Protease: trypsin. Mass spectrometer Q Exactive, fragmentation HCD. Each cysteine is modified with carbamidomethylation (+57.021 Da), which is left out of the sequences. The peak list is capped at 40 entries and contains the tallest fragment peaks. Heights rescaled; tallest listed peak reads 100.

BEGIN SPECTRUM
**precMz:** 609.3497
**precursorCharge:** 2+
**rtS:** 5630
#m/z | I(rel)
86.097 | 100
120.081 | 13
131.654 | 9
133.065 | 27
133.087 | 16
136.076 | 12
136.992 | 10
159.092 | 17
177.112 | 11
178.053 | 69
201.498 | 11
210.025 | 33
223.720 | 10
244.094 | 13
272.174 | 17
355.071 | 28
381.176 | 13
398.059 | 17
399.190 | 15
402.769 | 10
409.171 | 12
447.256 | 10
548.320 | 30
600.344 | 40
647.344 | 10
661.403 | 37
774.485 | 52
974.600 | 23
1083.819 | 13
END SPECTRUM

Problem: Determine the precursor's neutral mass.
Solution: 1216.685 Da, calculated as (m/z − 1.00728) × 2.

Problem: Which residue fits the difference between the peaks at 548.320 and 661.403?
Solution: Observed difference: 113.083. Matching residue: leucine or isoleucine (L/I). Residue mass: 113.084.

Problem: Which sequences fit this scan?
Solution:
1. QDSILIIYPR	99%

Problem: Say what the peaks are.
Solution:
272.174 → y_2
548.320 → y_4
661.403 → y_5
774.485 → y_6
974.600 → y_8
244.094 → b_2
600.344 → p-H2O++
86.097 → imm(L/I)
136.076 → imm(Y)

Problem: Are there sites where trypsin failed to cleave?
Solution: No.

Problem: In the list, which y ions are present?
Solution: y2, y4, y5, y6 and y8.

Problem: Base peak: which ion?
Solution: m/z 86.097: imm(L/I), the immonium ion of leucine or isoleucine.

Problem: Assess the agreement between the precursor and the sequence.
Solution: From the calculated m/z, 609.3481, an error of +2.7 ppm follows.